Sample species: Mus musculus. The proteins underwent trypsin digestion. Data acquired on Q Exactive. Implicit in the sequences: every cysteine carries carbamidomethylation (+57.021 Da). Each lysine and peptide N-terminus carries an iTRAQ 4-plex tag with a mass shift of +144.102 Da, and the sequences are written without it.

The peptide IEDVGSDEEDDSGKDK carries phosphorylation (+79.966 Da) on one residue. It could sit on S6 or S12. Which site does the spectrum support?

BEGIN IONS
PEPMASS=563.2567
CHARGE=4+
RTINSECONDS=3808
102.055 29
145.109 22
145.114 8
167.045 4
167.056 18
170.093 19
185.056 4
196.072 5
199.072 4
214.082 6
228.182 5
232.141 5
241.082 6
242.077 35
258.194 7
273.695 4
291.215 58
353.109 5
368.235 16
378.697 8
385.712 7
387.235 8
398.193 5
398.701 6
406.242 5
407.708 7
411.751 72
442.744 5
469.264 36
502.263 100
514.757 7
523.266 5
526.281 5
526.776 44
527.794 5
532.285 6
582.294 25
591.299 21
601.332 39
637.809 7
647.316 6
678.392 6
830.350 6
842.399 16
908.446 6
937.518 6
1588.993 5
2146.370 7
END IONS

The peptide is IEDVGS[Phospho]DEEDDSGKDK, with the modification on S6. Localization to S6 is in line with y5++ at 411.751, y6++ at 469.264 and y7++ at 526.776; localization to S12 is not.

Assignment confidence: very strong, 99%
Peaks accounted for: 291.215 (y1+) | 406.242 (y2+) | 368.235 (y4++) | 411.751 (y5++) | 937.518 (y6+) | 469.264 (y6++) | 526.776 (y7++) | 591.299 (y8++) | 258.194 (b1+) | 387.235 (b2+) | 502.263 (b3+) | 601.332 (b4+) | 582.294 (y8-H2O++) | 842.399 (b7-H3PO4+) | 532.285 (int(DSGK)) | 102.055 (imm E) | 145.109 (intact tag)